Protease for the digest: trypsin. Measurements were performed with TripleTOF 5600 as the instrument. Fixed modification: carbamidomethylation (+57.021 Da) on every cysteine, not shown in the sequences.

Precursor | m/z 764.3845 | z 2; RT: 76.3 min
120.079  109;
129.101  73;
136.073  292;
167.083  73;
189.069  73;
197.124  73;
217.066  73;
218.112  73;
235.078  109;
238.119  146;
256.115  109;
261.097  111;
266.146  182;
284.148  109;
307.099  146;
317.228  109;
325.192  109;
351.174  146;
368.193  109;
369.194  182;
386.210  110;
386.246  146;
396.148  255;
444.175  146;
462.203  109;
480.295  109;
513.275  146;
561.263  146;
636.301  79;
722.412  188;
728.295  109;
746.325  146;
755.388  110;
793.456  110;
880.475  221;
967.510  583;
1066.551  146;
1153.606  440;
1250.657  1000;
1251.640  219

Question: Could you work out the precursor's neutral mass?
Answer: It comes to 1526.754 Da, via (m/z − 1.00728) × 2.

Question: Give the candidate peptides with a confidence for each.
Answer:
1. GGYPSVSSALEYAVK [near certain, 99%]

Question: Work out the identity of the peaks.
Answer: 129.10 = y1-H2O | 136.07 = imm Y | 462.20 = b5 | 561.26 = b6 | 722.41 = y6 | 755.39 = prec-H2O^2 | 793.46 = y7 | 880.48 = y8 | 967.51 = y9 | 1153.61 = y11 | 1250.66 = y12

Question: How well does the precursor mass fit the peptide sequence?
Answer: The m/z calculates to 764.3881, so the error is -4.7 ppm.